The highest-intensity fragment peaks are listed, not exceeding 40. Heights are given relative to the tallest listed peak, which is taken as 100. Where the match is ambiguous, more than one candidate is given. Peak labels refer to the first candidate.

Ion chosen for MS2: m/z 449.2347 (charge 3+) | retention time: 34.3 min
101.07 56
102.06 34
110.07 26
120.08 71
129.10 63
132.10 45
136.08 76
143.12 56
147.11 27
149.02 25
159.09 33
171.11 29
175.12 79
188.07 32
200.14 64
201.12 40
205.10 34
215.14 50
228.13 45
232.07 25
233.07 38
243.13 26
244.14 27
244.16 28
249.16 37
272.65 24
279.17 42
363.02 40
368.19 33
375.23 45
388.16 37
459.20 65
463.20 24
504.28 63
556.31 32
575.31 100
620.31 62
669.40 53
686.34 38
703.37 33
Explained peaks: 175.12 [y1], 375.23 [y3], 504.28 [y4], 575.31 [y5], 703.37 [y6], 228.13 [b2], 388.16 [b3], 459.20 [b4], 686.34 [y6-NH3], 200.14 [a2], 101.07 [Imm-Q], 102.06 [Imm-E]
Top candidate: [+57.0215]-GLC[+57.0215]AIAQAESLR
Estimated confidence: leaning, 75%
Observed mass: 1344.682 Da

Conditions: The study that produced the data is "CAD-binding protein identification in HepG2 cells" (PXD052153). The sample derives from Homo sapiens. Sample conditions: strain: HepG2; material: cell lysate; genotype: stable expression of FLAG-tagged CAD; treatment: pull-down with bait FLAG-CAD; extract: anti-FLAG M2 affinity purification, on-bead tryptic digest. Proteins were cut into peptides with trypsin. Fragmentation by HCD; spectra measured on Q Exactive.